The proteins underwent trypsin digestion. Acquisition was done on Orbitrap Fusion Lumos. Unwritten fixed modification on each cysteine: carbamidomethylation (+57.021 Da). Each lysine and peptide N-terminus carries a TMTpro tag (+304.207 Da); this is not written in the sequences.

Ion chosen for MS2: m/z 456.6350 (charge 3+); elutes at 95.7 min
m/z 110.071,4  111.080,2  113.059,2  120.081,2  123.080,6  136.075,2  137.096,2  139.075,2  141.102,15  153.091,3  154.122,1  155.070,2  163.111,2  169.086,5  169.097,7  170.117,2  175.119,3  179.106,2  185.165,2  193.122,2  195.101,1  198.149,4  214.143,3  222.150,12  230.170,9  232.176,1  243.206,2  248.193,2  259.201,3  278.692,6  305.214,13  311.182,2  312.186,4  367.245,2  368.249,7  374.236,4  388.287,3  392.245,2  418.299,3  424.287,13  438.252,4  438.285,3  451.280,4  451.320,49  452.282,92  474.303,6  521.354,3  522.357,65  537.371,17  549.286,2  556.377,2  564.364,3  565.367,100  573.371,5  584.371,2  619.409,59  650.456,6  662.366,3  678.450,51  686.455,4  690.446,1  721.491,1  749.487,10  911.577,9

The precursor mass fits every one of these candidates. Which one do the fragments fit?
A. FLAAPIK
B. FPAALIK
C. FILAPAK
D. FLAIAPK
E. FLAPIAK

The answer is FILAPAK, option C. b and y ions matched to peaks: 3 for A, 2 for B, 8 for C, 5 for D and 4 for E.

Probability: 0.99
Annotation:
120.081 immonium F
141.102 internal AP-CO
169.097 internal AP
305.214 whole tag
424.287 a1
451.320 y1
452.282 b1
522.357 y2
537.371 a2
565.367 b2
619.409 y3
650.456 a3
678.450 b3
690.446 y4
721.491 a4
749.487 b4